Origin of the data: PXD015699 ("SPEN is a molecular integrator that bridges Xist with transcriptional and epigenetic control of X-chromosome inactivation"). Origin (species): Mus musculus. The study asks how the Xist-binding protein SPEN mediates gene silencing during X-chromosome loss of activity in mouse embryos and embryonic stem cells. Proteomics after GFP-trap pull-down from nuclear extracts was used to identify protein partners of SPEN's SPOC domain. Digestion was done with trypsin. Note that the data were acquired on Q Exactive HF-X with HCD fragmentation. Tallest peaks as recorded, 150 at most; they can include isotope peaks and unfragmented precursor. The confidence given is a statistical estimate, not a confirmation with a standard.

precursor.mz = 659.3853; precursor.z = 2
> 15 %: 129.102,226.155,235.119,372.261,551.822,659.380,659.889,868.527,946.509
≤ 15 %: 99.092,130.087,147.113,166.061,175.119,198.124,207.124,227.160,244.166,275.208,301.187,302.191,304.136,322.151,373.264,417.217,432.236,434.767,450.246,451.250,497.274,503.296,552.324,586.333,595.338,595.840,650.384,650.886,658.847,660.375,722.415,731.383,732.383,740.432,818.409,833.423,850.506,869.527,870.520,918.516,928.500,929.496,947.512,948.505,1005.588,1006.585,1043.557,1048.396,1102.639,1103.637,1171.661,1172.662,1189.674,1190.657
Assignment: KSPHPQSALPKK (99%)
Mass error: -0.3 ppm
Matched intensity: 64%
Bond coverage: 8 of 11
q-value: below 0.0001
Taxon: Mus musculus
Precursor neutral mass: 1316.756 Da
Peak labels:
129.102  y1-H2O
130.087  y1-NH3
147.113  y1
198.124  b2-H2O
207.124  int. PH-CO
226.155  int. PK
227.160  int. PK 13C
235.119  int. PH
275.208  y2
322.151  int. SPH
372.261  y3
373.264  y3 13C
417.217  b8++
432.236  b4-H2O
434.767  y8++
450.246  b4
451.250  b4 13C
497.274  int. PQSAL
503.296  y9++
551.822  y10++
552.324  y10++ 13C
586.333  b11++
595.338  y11++
595.840  y11++ 13C
650.384  precursor-H2O++
650.886  precursor-H2O++ 13C
833.423  b8
868.527  y8
869.527  y8 13C
918.516  a9
928.500  b9-H2O
929.496  b9-H2O 13C
946.509  b9
947.512  b9 13C
1005.588  y9
1006.585  y9 13C
1043.557  b10
1102.639  y10
1103.637  y10 13C
1171.661  b11
1172.662  b11 13C
1189.674  y11